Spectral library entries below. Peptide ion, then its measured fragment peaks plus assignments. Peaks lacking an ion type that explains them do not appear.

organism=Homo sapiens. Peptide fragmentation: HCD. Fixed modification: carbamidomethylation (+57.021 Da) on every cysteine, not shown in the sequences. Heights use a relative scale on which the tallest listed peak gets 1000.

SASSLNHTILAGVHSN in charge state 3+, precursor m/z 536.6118
110.07,472 imm H | 131.08,1000 a2 | 159.08,464 b2
203.07,54 y2-NH3 | 220.09,45 y2 | 225.10,185 int HS
228.10,42 b3-H2O | 237.14,39 int VH | 239.12,40 int HT
246.11,43 b3 | 252.11,69 int NH | 294.16,67 int GVH
339.14,215 y3-H2O | 357.15,314 y3 | 365.20,93 int LNH
381.19,36 int GVHS | 438.21,37 y4-H2O | 495.23,55 y5-H2O
513.24,215 y5 | 515.78,51 y10-H2O²⁺ | 566.27,62 y6-H2O
584.28,189 y6 | 679.36,51 y7-H2O | 697.37,195 y7
725.38,100 y14²⁺ | 780.37,49 b8-H2O | 810.45,72 y8
911.49,90 y9
Estimated confidence: 99%

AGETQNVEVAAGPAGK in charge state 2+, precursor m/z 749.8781
129.07,121 b2 | 129.10,444 y1-H2O | 130.09,126 y1-NH3
147.11,224 y1 | 186.12,126 y2-H2O | 187.07,249 int GE
200.10,116 int AAG | 204.13,354 y2 | 226.12,190 int AGP
230.11,347 a3 | 240.10,127 b3-H2O | 243.11,125 int QN
258.11,348 b3 | 275.17,112 y3 | 297.16,115 int AAGP
341.14,219 b4-H2O | 342.18,233 int QNV | 344.16,121 int TQN
354.21,125 y4-H2O | 359.16,204 b4 | 372.22,869 y4
429.25,1000 y5 | 487.22,115 b5 | 500.28,636 y6
571.32,808 y7 | 584.23,186 b6-NH3 | 670.39,492 y8
781.42,168 y9-H2O | 799.43,773 y9 | 898.50,407 y10
1012.54,530 y11
Estimated confidence: 99%